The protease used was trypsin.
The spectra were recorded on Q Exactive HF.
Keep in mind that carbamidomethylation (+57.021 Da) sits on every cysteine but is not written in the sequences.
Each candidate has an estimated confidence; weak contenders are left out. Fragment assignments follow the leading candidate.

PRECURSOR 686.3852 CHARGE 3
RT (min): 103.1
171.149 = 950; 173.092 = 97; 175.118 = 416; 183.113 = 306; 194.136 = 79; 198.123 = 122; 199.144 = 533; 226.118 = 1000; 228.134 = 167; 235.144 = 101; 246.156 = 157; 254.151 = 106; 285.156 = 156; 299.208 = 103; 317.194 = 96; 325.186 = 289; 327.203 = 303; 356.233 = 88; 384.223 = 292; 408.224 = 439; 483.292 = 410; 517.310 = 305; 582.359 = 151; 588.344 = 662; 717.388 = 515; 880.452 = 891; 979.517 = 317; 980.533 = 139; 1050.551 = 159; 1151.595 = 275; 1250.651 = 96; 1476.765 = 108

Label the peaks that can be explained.
175.118 y1+ +R, 246.156 y2+ +A, 317.194 y3+ +A, 517.310 y5+ +SL, 588.344 y6+ +A, 717.388 y7+ +E, 880.452 y8+ +Y, 979.517 y9+ +V, 1050.551 y10+ +A, 1151.595 y11+ +T, 199.144 b2+ +VV, 327.203 b4+ +AG, 483.292 b6+ +VG, 582.359 b7+ +V, 171.149 a2+, 299.208 a4+, 173.092 internal TA, 198.123 internal PQ-CO, 226.118 internal PQ, 228.134 internal QV, 254.151 internal GVP, 285.156 internal AGVG, 325.186 internal VPQ

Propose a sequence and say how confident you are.
VVAGVGVPQVTAVYEASLAAR (99%)